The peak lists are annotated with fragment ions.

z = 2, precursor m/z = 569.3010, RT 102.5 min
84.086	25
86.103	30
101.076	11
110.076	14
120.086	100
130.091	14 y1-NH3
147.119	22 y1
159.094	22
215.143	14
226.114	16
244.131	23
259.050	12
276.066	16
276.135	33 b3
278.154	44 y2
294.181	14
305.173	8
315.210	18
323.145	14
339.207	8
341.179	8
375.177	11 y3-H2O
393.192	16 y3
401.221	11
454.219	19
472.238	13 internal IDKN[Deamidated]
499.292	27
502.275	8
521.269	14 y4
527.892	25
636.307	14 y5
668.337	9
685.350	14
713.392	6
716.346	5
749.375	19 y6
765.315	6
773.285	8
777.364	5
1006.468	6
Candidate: GAFLIDKN[Deamidated]MK
Reliability: confident, 98%
Next best: none
Molecular formula: C51H84N12O15S
Bonds covered: 7 of 9
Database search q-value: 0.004
Protein: Alkyl hydroperoxide reductase C (ahpC, P21762)
Position in protein: 125-134
Measured neutral mass: 1136.587 Da
Order taken from the database: G1-F3

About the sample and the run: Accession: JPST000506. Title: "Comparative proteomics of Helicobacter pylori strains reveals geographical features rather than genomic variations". Recorded for this sample: organism: Helicobacter pylori. Peptides were generated by digestion with trypsin.